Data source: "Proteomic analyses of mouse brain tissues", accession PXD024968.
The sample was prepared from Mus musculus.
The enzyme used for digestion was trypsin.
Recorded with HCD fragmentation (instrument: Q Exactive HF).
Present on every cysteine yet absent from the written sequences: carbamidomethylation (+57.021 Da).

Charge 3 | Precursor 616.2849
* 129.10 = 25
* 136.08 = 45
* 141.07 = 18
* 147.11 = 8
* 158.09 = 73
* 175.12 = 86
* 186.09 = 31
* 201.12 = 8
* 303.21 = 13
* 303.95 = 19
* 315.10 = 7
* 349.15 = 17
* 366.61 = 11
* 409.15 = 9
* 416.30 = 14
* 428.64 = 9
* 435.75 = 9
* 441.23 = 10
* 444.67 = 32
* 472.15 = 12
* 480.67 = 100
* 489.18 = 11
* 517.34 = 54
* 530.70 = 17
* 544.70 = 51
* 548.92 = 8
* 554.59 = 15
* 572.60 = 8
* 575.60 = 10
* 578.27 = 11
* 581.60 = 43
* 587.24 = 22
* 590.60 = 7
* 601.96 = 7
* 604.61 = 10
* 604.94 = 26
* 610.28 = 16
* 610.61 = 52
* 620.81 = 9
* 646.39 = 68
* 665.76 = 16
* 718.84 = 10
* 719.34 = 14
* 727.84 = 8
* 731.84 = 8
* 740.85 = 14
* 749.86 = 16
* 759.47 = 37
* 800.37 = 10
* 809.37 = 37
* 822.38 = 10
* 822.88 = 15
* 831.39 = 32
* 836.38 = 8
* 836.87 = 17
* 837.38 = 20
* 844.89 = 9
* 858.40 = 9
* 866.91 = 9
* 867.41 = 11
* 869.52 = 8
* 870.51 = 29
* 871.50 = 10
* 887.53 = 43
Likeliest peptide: NAYEESLDQLETLKR + a calcium ion in place of two protons (+37.947 Da) (site open) - 90%
Observed mass: 1845.833 Da
Explained peaks:
- 175.12: y1
- 303.21: y2
- 416.30: y3
- 517.34: y4
- 646.39: y5
- 759.47: y6
- 887.53: y7
- 620.81: y10++
- 749.86: y12++
- 831.39: y13++
- 554.59: y13+++
- 866.91: y14++
- 578.27: y14+++
- 186.09: b2
- 349.15: b3
- 836.87: b14++
- 869.52: y7-H2O
- 870.51: y7-NH3
- 435.75: y7-NH3++
- 740.85: y12-H2O++
- 822.38: y13-H2O++
- 822.88: y13-NH3++
- 858.40: y14-NH3++
- 158.09: a2
- 610.28: precursor-H2O+++
- 610.61: precursor-NH3+++
- 201.12: internal SL
- 136.08: Y immonium
- 837.38: b14++ 13C
- 867.41: y14++ 13C